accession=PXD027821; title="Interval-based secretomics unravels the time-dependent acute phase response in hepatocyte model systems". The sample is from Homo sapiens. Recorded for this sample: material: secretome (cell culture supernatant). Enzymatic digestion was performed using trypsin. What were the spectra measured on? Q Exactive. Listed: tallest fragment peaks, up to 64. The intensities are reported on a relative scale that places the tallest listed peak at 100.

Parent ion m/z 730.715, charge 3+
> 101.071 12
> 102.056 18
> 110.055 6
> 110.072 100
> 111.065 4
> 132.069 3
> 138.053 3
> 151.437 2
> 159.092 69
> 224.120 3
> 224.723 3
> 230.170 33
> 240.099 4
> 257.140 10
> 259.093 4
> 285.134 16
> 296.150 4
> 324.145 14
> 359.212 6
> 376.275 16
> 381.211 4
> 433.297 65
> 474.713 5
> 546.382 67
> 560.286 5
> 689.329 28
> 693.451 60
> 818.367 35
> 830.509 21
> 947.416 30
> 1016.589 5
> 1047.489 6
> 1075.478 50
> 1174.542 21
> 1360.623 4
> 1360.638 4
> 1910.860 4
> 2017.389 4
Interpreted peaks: 376.275: y1; 433.297: y2; 546.382: y3; 693.451: y4; 830.509: y5; 1016.589: y6; 359.212: b1; 560.286: b3; 689.329: b4; 818.367: b5; 947.416: b6; 1075.478: b7; 1174.542: b8; 1360.623: b9; 257.140: int. HF-CO; 259.093: int. EE; 285.134: int. HF; 296.150: int. WH-CO; 324.145: int. WH; 101.071: immonium Q; 102.056: immonium E; 110.072: immonium H; 159.092: immonium W; 230.170: cleaved tag
Best hit: [+229.1629]-ESNEEEQVWHFLGK[+229.1629] (99%)
Molecular formula: C93[13C]8H150N22[15N]2O30 | Monoisotopic mass: 2189.1159 Da | Matched intensity: 93% | Bond coverage: 12 of 13 | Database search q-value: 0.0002 | Source protein: Inorganic pyrophosphatase 2, mitochondrial (PPA2, Q9H2U2) | Location: 321-334 | Precursor neutral mass: 2189.123 Da | Residues whose order the peaks leave open: S2-N3